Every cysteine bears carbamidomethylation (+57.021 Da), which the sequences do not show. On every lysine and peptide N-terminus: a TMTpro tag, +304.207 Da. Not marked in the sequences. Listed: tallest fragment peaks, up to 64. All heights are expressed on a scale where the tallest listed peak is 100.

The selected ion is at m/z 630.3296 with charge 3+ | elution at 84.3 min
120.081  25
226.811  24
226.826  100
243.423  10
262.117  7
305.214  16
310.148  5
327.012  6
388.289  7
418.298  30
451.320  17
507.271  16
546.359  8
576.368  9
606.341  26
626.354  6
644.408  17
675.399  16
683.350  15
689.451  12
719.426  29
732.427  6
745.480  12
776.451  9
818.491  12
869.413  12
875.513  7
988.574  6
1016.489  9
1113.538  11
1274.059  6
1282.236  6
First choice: LQETPFGQ[Deamidated]LTYMR 95%
Modifications: deamidation on Q8; Molecular formula: C79[13C]7H134N18[15N]2O25S; Calculated monoisotopic mass: 1887.9725 Da; Mass error: -2.9 ppm; Explained intensity: 30%; Bonds covered: 7 of 12; Precursor neutral mass: 1887.967 Da; Order taken from the database: G7-Q8, L9-R13
Annotated peaks:
120.081  25 [F immonium]
226.811  24 [unassigned]
226.826  100 [unassigned]
243.423  10 [unassigned]
262.117  7 [unassigned]
305.214  16 [tag ion]
310.148  5 [unassigned]
327.012  6 [unassigned]
388.289  7 [unassigned]
418.298  30 [b1]
451.320  17 [unassigned]
507.271  16 [unassigned]
546.359  8 [b2]
576.368  9 [unassigned]
606.341  26 [unassigned]
626.354  6 [unassigned]
644.408  17 [unassigned]
675.399  16 [b3]
683.350  15 [y5]
689.451  12 [unassigned]
719.426  29 [unassigned]
732.427  6 [unassigned]
745.480  12 [unassigned]
776.451  9 [b4]
818.491  12 [unassigned]
869.413  12 [y7]
875.513  7 [unassigned]
988.574  6 [unassigned]
1016.489  9 [y8]
1113.538  11 [y9]
1274.059  6 [unassigned]
1282.236  6 [unassigned]

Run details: The sample was digested using trypsin. Acquired on Orbitrap Fusion Lumos.